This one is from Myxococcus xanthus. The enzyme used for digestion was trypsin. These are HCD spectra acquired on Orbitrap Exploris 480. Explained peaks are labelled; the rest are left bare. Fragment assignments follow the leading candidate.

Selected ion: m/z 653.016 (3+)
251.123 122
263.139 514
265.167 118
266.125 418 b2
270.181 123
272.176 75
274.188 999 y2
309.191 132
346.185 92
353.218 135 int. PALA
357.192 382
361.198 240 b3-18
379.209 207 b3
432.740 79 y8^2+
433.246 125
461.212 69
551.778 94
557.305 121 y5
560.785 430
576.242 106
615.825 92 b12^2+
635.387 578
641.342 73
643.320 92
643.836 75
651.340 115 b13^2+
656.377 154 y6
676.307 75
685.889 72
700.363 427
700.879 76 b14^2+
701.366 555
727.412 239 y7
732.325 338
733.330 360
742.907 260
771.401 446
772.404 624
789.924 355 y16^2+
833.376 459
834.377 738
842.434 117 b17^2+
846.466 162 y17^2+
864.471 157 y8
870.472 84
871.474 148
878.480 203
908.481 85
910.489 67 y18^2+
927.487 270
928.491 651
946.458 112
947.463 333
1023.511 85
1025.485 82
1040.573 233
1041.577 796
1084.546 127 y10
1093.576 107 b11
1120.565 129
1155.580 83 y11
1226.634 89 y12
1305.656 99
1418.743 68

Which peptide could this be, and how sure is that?
HQLPALAAAGYHAVAPDVR (99%)
Further peaks fit a co-eluting peptide: LGWLTGVDDNGR (2+, m/z 651.83): 346.185 [y3]; 357.192 [b3]; 461.212 [y4]; 576.242 [y5]; 732.325 [y7]; 833.376 [y8]; 946.458 [y9]